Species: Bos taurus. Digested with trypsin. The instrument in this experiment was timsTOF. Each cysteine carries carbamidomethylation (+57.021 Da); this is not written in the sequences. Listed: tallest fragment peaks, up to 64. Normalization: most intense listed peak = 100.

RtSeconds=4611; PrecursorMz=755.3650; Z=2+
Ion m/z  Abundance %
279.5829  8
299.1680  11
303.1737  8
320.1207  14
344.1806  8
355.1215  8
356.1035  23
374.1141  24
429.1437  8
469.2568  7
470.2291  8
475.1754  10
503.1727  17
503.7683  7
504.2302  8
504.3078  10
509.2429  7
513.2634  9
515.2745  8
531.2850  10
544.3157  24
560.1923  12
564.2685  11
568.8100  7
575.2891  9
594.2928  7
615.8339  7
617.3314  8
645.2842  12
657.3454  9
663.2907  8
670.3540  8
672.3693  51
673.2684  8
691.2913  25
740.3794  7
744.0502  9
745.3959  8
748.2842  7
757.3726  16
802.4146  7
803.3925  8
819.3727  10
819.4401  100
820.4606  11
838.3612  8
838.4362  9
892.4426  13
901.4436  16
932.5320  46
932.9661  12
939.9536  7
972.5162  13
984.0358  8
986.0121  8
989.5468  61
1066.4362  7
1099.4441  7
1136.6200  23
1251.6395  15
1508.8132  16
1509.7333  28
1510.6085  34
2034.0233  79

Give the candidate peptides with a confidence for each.
* EEDFGLFQLAGQR 99%

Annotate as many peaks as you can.
303.1737 = y2, 320.1207 = int. DFG, 356.1035 = b3-18, 374.1141 = b3, 503.1727 = b4-18, 544.3157 = y5, 560.1923 = b5-18, 568.8100 = y10^2+, 617.3314 = y11-18^2+, 663.2907 = a6, 672.3693 = y6, 673.2684 = b6-18, 691.2913 = b6, 802.4146 = y7-17, 819.4401 = y7, 838.3612 = b7, 932.5320 = y8, 972.5162 = y9-17, 989.5468 = y9, 1136.6200 = y10, 1251.6395 = y11

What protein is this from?
Glomulin, FKBP associated protein (GLMN, E1BA27), residues 23 to 35.

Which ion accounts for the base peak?
The peak at m/z 819.4401 is assigned to y7, which represents the last 7 residues (FQLAGQR), charge 1+.